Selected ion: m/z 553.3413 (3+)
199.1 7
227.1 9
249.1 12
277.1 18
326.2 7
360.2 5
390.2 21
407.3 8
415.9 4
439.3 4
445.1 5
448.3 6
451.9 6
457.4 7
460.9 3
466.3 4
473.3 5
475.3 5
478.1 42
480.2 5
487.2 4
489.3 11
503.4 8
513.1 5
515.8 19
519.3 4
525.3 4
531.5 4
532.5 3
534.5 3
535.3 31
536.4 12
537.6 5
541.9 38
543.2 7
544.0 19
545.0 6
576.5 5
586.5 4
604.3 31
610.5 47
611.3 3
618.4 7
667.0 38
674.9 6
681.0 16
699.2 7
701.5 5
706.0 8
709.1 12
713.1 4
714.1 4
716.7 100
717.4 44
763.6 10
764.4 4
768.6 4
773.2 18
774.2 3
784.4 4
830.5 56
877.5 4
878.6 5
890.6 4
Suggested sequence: ILVIHGPNLDLLGKR
Match confidence: firm, 99%
Formula: C76H132N22O19
Calculated monoisotopic mass: 1657.0039 Da
Error: -1.1 ppm
Intensity explained: 42%
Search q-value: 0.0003
Order taken from the database: G6-L9, G13-R15
Assignments: 227.1 -> b2, 326.2 -> b3, 360.2 -> y3, 439.3 -> b4, 473.3 -> y4, 478.1 -> y13 3+, 515.8 -> y14 3+, 541.9 -> y10 2+, 576.5 -> b5, 586.5 -> y5, 610.5 -> y11 2+, 667.0 -> y12 2+, 701.5 -> y6, 716.7 -> y13 2+, 773.2 -> y14 2+

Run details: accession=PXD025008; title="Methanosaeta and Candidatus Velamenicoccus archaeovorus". Sample conditions: run type: fraction series; organism: Methanosaeta and Candidatus Velamenicoccus archaeovorus (enrichment culture); material: cells; medium: methanogenic medium with limonene as carbon source; extract: 10 000 S pellet (10kS cells); fraction: gel slice 10. Digested with trypsin. These are CID spectra acquired on LTQ Orbitrap Velos. Fragment m/z values are accurate only to about 0.5.